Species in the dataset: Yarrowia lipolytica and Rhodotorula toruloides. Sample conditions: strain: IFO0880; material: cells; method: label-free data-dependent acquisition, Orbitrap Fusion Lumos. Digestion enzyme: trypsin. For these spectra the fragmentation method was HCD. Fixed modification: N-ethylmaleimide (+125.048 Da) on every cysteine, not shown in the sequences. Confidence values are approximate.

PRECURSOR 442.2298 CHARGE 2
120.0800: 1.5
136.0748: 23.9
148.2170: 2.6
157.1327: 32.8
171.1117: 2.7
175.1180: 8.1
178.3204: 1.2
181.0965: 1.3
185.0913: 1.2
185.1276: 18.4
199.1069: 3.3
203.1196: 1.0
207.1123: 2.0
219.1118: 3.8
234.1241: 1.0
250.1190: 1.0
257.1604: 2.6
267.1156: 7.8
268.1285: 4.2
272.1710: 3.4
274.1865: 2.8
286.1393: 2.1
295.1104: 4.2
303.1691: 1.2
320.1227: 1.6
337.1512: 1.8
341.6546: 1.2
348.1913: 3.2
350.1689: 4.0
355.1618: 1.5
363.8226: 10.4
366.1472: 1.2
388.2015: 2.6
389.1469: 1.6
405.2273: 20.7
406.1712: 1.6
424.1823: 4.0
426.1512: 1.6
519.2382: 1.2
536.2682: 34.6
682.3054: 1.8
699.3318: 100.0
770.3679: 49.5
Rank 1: LAYMMVR, 99%
PTMs: none | Monoisotopic mass: 882.4456 Da | Mass error: -0.6 ppm | Bonds covered: 6 of 6 | Measured neutral mass: 882.445 Da
Annotated peaks: y5 at 699.3318, y6 at 770.3679, y4 at 536.2682, a2 at 157.1327, immonium Y at 136.0748, y3 at 405.2273, b2 at 185.1276, y1 at 175.1180, YM-CO internal at 267.1156, YM internal at 295.1104, y5(2+) at 350.1689, b3 at 348.1913, y2 at 274.1865, y3-NH3 at 388.2015, y2-NH3 at 257.1604, y5-NH3 at 682.3054, YMM internal at 426.1512, y5-NH3(2+) at 341.6546, AYM internal at 366.1472, y4-NH3 at 519.2382